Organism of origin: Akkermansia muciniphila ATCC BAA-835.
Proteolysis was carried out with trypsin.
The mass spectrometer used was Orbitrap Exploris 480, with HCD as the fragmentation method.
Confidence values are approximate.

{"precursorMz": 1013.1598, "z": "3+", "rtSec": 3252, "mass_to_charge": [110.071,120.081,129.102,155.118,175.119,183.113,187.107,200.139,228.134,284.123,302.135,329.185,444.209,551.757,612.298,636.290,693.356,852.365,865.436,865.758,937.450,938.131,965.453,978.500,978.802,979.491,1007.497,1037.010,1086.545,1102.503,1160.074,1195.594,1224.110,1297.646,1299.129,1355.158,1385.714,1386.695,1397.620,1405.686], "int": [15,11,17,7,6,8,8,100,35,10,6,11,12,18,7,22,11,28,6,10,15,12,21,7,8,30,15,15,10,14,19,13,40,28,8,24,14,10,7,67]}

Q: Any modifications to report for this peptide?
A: Modifications to report: none.

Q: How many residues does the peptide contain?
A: 27 residues.

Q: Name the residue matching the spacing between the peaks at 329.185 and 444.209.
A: The two peaks differ by 115.024; this matches aspartate (D), residue mass 115.027.

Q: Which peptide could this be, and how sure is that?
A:
1) NITDFGAFVDLRGMDGLLHITDMSWGR	99%

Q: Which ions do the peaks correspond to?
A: 175.119 -> y1+; 636.290 -> y5+; 852.365 -> y7+; 965.453 -> y8+; 1102.503 -> y9+; 551.757 -> y9++; 1385.714 -> y12+; 693.356 -> y12++; 979.491 -> y17++; 1086.545 -> y19++; 1160.074 -> y20++; 1195.594 -> y21++; 1224.110 -> y22++; 1297.646 -> y23++; 1355.158 -> y24++; 1405.686 -> y25++; 937.450 -> y25+++; 228.134 -> b2+; 329.185 -> b3+; 444.209 -> b4+; 1037.010 -> b19++; 200.139 -> a2+; 1007.497 -> prec-NH3+++; 110.071 -> Imm-H; 120.081 -> Imm-F